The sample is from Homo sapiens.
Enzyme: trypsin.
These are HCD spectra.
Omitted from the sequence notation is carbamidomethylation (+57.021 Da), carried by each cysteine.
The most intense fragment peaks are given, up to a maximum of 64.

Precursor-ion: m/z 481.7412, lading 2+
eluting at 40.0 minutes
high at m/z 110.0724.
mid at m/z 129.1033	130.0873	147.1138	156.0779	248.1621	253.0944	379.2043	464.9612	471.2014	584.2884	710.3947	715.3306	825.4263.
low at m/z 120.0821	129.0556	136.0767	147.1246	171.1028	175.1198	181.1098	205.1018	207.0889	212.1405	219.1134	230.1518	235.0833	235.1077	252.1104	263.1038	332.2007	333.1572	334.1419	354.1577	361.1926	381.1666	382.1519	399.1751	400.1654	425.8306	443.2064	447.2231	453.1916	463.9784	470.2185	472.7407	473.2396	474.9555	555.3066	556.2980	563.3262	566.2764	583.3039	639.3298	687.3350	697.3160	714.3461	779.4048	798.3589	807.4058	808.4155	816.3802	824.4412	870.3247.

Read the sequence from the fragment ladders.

The precursor appears at m/z 481.7412 with charge 2+; its neutral mass is 961.468 Da.

y fragments, read from the C-terminus, starting with one water and one proton (19.018):
y1 147.1138: +128.0960 = K
y2 248.1621: +101.0483 = T
y3 379.2043: +131.0422 = M
y5 563.3262: +184.1219 = tentatively A + L/I, order unknown
y6 710.3947: +147.0685 = F
y7 825.4263: +115.0316 = a mass that would fit D
Final y -> MH+: 137.05 = H

Here is the b series, read from the N-terminus and starting from a proton (1.007):
b2 253.0944: +252.0871 = tentatively D + H, order unknown
b3 400.1654: +147.0710 = F
b4 471.2014: +71.0360 = A
b5 584.2884: +113.0870 = L/I
b6 715.3306: +131.0422 = M
b7 816.3802: +101.0496 = T
Delta mass, final b ion to full peptide (MH+ minus water): 128.08 = K

Reading, N- to C-terminus: H[gap 115.0316]FALMTK (unresolved stretches are given as masses). L = Leu or Ile.

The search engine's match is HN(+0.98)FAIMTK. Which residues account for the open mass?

115.0316 = N(+0.98) (calculated 115.027)
Whole peptide: calculated 961.469 Da, measured 961.468.

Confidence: 0.99
What each peak is:
H immonium: 110.0724
F immonium: 120.0821
y1-H2O: 129.1033
y1-NH3: 130.0873
y1: 147.1138
int. FA: 219.1134
y2-H2O: 230.1518
b2-H2O: 235.0833
int. N(+0.98)F-CO: 235.1077
y2: 248.1621
b2: 253.0944
int. N(+0.98)F: 263.1038
int. FAI: 332.2007
int. N(+0.98)FA: 334.1419
y3-H2O: 361.1926
y3: 379.2043
b3-H2O: 382.1519
b3: 400.1654
a4: 443.2064
b4-H2O: 453.1916
b4: 471.2014
parent-H2O++: 472.7407
y5: 563.3262
b5-H2O: 566.2764
b5: 584.2884
a6: 687.3350
b6-H2O: 697.3160
y6: 710.3947
b6: 715.3306
b7-H2O: 798.3589
y7-H2O: 807.4058
b7: 816.3802
y7: 825.4263